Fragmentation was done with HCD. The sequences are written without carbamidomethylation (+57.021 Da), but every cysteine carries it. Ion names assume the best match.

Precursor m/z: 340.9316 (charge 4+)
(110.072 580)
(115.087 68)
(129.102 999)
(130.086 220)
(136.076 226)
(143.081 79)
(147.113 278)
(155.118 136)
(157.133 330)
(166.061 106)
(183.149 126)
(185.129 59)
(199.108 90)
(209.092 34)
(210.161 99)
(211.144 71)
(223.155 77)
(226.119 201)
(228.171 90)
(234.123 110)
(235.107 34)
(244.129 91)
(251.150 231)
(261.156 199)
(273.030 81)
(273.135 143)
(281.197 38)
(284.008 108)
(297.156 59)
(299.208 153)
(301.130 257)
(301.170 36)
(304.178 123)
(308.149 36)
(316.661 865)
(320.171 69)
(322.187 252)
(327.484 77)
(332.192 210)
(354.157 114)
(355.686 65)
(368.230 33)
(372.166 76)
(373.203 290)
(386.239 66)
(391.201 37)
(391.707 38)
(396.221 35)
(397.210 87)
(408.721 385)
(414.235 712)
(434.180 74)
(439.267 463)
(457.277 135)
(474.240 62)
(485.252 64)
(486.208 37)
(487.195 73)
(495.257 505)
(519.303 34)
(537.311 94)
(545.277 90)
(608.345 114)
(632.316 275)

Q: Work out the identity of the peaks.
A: 147.113: y1 +K, 261.156: y2 +N, 332.192: y3 +A, 495.257: y4 +Y, 632.316: y5 +H, 316.661: y5²⁺, 373.203: y6²⁺ +L, 408.721: y7²⁺ +A, 474.240: y8²⁺ +M, 228.171: b2 +KV, 299.208: b3 +A, 414.235: b4 +D, 545.277: b5 +M, 129.102: y1-H2O, 130.086: y1-NH3, 244.129: y2-NH3, 308.149: y5-NH3²⁺, 210.161: b2-H2O, 211.144: b2-NH3, 281.197: b3-H2O, 396.221: b4-H2O, 397.210: b4-NH3, 199.108: b4-NH3²⁺, 386.239: a4, 157.133: internal-AL-CO, 185.129: internal-AL, 223.155: internal-LH-CO, 235.107: internal-YA, 251.150: internal-LH, 273.135: internal-HY-CO, 301.130: internal-HY, 322.187: internal-ALH, 372.166: internal-HYA, 485.252: internal-ALHY, 486.208: internal-HYAN, 110.072: imm. H, 136.076: imm. Y

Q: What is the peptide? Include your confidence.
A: KVADMALHYANK (confident)

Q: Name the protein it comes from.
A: T-complex protein 1 subunit theta (CCT8, P50990), residues 296 to 307.

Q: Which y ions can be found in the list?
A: y1, y2, y3, y4, y5, y6, y7 and y8.

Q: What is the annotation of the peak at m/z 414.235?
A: Ion b4 is the peak at m/z 414.235: the first 4 residues (KVAD), charge 1+.

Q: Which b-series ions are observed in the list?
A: b2, b3, b4 and b5.